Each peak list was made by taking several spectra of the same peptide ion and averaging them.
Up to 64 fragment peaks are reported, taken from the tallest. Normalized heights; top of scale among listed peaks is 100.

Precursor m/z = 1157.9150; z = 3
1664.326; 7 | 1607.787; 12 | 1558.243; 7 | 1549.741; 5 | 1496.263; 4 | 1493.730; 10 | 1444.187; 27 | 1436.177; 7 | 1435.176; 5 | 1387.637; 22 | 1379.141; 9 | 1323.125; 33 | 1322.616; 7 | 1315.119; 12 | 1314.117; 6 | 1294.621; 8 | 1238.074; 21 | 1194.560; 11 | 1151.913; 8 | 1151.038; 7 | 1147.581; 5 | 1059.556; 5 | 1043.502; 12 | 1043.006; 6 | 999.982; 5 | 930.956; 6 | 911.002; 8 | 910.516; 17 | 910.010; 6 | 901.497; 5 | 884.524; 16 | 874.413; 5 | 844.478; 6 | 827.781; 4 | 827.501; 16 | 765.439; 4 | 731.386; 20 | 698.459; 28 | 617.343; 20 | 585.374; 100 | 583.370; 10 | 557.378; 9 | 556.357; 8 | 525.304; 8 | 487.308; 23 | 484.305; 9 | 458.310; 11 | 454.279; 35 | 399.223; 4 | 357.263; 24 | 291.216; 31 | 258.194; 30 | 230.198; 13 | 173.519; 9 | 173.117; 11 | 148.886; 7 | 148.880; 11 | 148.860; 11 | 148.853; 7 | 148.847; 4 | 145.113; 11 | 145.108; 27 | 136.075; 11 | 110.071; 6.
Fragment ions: H immonium 110.071; Y immonium 136.075; cleaved tag 145.108; a1 230.198; b1 258.194; y1 291.216; b2 357.263; int(VIEG) 399.223; y2 454.279; a3 458.310; a4 557.378; b4 585.374; y3 617.343; b5 698.459; y4 731.386; b6 827.501; y5 844.478; y12^2+ 874.413; b7 884.524; y13^2+ 930.956; y15^2+ 1043.006; y15^2+ isotope 1043.502; y7 1059.556; y17^2+ 1151.038; precursor-H2O^3+ 1151.913; y18^2+ 1194.560; y19^2+ 1238.074; y20^2+ 1294.621; y21-H2O^2+ 1314.117; y21^2+ 1323.125; y22-NH3^2+ 1379.141; y22^2+ 1387.637; y23-H2O^2+ 1435.176; y23^2+ 1444.187; y24^2+ 1493.730; y25-NH3^2+ 1549.741; y25^2+ 1558.243; y26^2+ 1607.787
Possible peptides: {"(+144.10)-IVEVIEGLSSSESHIRNEC(+57.02)ENTLNYYK(+144.10)": "99%"}
Elemental formula: C144[13C]6H239N39[15N]2O51S; Share of listed intensity explained: 74%

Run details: The sample was obtained from Plasmodium falciparum. Fragmentation technique: HCD.